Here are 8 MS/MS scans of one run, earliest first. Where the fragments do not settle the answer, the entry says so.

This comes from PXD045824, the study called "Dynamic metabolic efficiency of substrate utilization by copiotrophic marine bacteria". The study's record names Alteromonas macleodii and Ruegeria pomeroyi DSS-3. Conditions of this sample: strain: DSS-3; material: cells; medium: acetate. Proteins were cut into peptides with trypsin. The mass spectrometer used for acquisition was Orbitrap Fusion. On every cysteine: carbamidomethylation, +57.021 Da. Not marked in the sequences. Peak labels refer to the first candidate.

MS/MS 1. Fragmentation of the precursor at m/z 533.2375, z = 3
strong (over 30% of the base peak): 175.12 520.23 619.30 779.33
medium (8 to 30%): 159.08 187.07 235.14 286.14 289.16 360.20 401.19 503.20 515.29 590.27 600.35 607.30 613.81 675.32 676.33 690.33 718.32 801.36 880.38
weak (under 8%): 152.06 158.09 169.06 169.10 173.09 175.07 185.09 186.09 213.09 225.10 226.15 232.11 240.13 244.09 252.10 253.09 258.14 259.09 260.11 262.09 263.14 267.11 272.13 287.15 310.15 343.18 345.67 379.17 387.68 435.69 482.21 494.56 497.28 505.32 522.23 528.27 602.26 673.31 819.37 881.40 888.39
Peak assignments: y1 at 175.12 | y2 at 289.16 | y3 at 360.20 | y4 at 520.23 | y5 at 619.30 | y5^2+ at 310.15 | y6 at 779.33 | y7 at 880.38 | b5 at 590.27 | b6 at 718.32 | b7 at 819.37 | y1-NH3 at 158.09 | y2-NH3 at 272.13 | y3-NH3 at 343.18 | y4-NH3 at 503.20 | b2-NH3 at 287.15 | b7-H2O at 801.36 | internal-GQ at 186.09 | internal-CV-CO at 232.11 | internal-CV at 260.11 | internal-TC at 262.09
Possible identities:
1. FRNN[Deamidated]GQTCVCANR (confidence 85%)
2. FRN[Deamidated]NGQTCVCANR (confidence 10%)

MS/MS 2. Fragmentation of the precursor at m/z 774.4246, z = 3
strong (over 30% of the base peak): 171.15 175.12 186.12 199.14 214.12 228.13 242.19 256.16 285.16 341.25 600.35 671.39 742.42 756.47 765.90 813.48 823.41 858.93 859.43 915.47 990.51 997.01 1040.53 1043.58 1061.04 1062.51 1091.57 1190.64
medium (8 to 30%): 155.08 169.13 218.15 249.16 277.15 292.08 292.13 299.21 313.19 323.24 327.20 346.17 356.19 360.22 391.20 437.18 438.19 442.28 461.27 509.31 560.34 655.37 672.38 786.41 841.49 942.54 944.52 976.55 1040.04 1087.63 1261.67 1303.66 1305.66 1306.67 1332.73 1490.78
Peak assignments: y2 at 218.15 | y4 at 360.22 | y5 at 461.27 | y6 at 560.34 | y8 at 756.47 | y9 at 813.48 | y10 at 976.55 | y11 at 1091.57 | y12 at 1190.64 | y13 at 1305.66 | y15 at 1490.78 | y20^2+ at 990.51 | y21^2+ at 1040.04 | b2 at 242.19 | b3 at 341.25 | b3-H2O at 323.24 | b7-NH3 at 742.42 | internal-AAA at 214.12 | y21^2+ isotope at 1040.53 | y13 isotope at 1306.67
Possible identities:
1. LKVGPYTAGKDVDYGPVVTAAAK via the M+1 peak (confidence 99%)

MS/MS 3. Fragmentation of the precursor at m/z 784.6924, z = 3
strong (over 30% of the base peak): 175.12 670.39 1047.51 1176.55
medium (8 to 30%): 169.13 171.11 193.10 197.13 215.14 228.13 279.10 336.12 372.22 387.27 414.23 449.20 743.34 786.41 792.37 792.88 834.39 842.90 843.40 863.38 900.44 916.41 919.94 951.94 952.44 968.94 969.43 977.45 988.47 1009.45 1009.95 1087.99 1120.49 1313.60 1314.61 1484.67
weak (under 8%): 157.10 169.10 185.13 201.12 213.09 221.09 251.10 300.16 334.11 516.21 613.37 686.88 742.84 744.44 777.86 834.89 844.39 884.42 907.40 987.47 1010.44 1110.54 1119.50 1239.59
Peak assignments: y1 at 175.12 | y3 at 387.27 | y5 at 613.37 | y6 at 670.39 | y8 at 900.44 | y9 at 1047.51 | y10 at 1176.55 | y11 at 1313.60 | y13 at 1484.67 | y13^2+ at 742.84 | y14^2+ at 792.37 | y15^2+ at 842.90 | y16^2+ at 916.41 | y17^2+ at 951.94 | y18^2+ at 1009.45 | y20^2+ at 1119.50 | b2 at 171.11 | b4 at 449.20 | y15-NH3^2+ at 834.39 | y16-CH4SO^2+ at 884.42 | y16-H2O^2+ at 907.40 | y17-CH4SO^2+ at 919.94 | y18-CH4SO^2+ at 977.45 | internal-VG at 157.10 | internal-GY-CO at 193.10 | internal-TV at 201.12 | internal-GY at 221.09 | internal-YD-CO at 251.10 | internal-YD at 279.10 | internal-DAM[Oxidation] at 334.11 | internal-GYD at 336.12 | y13^2+ isotope at 743.34 | y15^2+ isotope at 843.40 | y17^2+ isotope at 952.44 | y18^2+ isotope at 1009.95
Possible identities:
1. LGYDAM[Oxidation]TVGNHEFDDGPEVLR via the M+1 peak (confidence 99%)

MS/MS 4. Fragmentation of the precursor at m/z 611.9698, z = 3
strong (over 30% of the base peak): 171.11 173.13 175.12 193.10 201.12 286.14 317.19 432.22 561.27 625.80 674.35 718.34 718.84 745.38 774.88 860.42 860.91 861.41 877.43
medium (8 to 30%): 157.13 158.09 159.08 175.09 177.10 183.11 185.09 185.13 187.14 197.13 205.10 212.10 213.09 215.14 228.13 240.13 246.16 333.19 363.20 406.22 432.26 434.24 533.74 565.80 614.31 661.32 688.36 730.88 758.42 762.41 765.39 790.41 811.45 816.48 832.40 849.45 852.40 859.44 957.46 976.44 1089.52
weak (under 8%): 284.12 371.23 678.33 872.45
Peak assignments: none made
Possible identities: no reliable match

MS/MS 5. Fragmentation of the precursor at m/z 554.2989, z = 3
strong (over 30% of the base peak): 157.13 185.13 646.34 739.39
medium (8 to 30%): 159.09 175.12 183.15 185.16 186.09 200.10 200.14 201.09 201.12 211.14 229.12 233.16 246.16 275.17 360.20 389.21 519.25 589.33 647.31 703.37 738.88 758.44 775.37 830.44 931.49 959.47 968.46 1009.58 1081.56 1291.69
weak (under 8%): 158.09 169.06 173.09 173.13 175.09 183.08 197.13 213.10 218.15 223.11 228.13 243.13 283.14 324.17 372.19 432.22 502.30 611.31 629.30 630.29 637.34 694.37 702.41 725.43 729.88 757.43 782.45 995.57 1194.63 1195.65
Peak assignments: y2 at 218.15 | y3 at 275.17 | y4 at 389.21 | y5 at 502.30 | y6 at 589.33 | y7 at 702.41 | y9 at 968.46 | y10 at 1081.56 | y11 at 1194.63 | y12 at 1291.69 | y12^2+ at 646.34 | y13^2+ at 703.37 | y14^2+ at 738.88 | b2 at 185.13 | b9 at 959.47 | y2-H2O at 200.14 | y2-NH3 at 201.12 | y4-NH3 at 372.19 | y12-H2O^2+ at 637.34 | y13-H2O^2+ at 694.37 | y14-H2O^2+ at 729.88 | a2 at 157.13 | a9 at 931.49 | internal-AN-CO at 158.09 | internal-PL-CO at 183.15 | internal-AN at 186.09 | internal-PL at 211.14 | internal-LN at 228.13 | internal-LD at 229.12 | internal-ANP at 283.14 | y14^2+ isotope at 739.39
Possible identities:
1. AIANPLLDEISLNGAK + a sodium ion in place of a proton (+21.982 Da) (site open) (confidence 90%)

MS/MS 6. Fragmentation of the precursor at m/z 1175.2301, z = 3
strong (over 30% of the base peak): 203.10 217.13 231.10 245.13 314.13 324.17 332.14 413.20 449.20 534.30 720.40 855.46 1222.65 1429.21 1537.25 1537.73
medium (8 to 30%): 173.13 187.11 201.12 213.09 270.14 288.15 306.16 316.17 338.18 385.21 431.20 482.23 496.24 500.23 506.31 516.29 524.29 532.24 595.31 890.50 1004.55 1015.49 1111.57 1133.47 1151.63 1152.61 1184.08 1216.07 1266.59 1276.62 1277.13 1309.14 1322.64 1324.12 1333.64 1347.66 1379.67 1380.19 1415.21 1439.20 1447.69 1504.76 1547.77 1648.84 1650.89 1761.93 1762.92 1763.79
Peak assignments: y4 at 449.20 | y24^2+ at 1333.64 | y26^2+ at 1447.69 | b7 at 855.46 | b8 at 1015.49 | b23^2+ at 1322.64 | y4-H2O at 431.20
Possible identities:
1. RVEELIDCPVAM[Oxidation]VSTSPEREDTILVTDPFAD via the M+3 peak (confidence 60%)

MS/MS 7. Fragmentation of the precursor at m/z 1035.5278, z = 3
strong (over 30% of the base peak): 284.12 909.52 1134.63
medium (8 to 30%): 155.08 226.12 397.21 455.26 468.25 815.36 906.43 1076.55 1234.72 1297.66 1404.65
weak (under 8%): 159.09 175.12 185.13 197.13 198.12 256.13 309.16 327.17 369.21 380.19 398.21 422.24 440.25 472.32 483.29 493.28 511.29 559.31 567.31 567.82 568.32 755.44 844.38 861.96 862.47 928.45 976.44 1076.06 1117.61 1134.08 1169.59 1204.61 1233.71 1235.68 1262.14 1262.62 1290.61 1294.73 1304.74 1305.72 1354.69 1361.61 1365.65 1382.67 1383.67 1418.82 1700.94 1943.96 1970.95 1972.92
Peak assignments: y1 at 175.12 | y4 at 472.32 | y7 at 755.44 | y9 at 909.52 | y9^2+ at 455.26 | y11 at 1134.63 | y11^2+ at 567.82 | y12 at 1233.71 | y13 at 1304.74 | y17 at 1700.94 | y20^2+ at 1076.06 | y23^2+ at 1204.61 | y24^2+ at 1262.14 | y25^2+ at 1297.66 | b4 at 327.17 | b5 at 398.21 | b6 at 511.29 | b14 at 1404.65 | b20 at 1970.95 | y7-H2O^2+ at 369.21 | y11-NH3 at 1117.61 | y11-NH3^2+ at 559.31 | b2-H2O at 155.08 | b4-H2O at 309.16 | b5-H2O at 380.19 | b6-H2O at 493.28 | a6 at 483.29 | internal-AI at 185.13 | internal-VP at 197.13 | internal-PQ-CO at 198.12 | internal-PQ at 226.12 | internal-TGP at 256.13 | internal-PGE at 284.12 | internal-PGEI at 397.21 | internal-VPQP at 422.24 | internal-PAIAD at 468.25 | internal-PGEIAV at 567.31 | imm W at 159.09 | y11^2+ isotope at 568.32 | y20^2+ isotope at 1076.55 | y12 isotope at 1234.72
Possible identities:
1. ATGPAIADAADWLEPGEIAVPQPGPGEALIR + a sodium ion in place of a proton (+21.982 Da) (site open) (confidence 40%)

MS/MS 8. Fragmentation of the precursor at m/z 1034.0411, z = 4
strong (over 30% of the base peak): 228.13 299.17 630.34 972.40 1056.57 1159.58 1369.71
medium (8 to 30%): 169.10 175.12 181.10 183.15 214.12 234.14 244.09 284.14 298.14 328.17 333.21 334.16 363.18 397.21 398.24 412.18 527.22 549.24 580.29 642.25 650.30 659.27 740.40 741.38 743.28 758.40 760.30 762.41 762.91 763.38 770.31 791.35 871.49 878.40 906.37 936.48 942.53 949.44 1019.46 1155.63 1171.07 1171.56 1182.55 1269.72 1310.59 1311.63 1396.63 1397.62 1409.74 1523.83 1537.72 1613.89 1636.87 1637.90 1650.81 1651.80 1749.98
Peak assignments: y2 at 234.14 | y3 at 333.21 | y6 at 630.34 | y7 at 758.40 | y8 at 871.49 | y9 at 942.53 | y10 at 1056.57 | y11 at 1155.63 | y15 at 1613.89 | b2 at 228.13 | b3 at 299.17 | b4 at 398.24 | b7 at 740.40 | b14 at 1523.83 | b14^2+ at 762.41 | b15 at 1636.87 | b16 at 1749.98 | y7-NH3 at 741.38 | internal-PAE at 298.14 | internal-PAEV at 397.21
Possible identities:
1. VQAVVNELQGEKIDIIPWN[Deamidated]EDQPTFLVNALQPAEVSK (confidence 45%)
2. VQAVVNELQGEKIDIIPWNEDQPTFLVNALQPAEVSK via the M+1 peak (confidence 25%)
3. VQAVVNELQGEKIDIIPWNEDQ[Deamidated]PTFLVNALQPAEVSK (confidence 10%)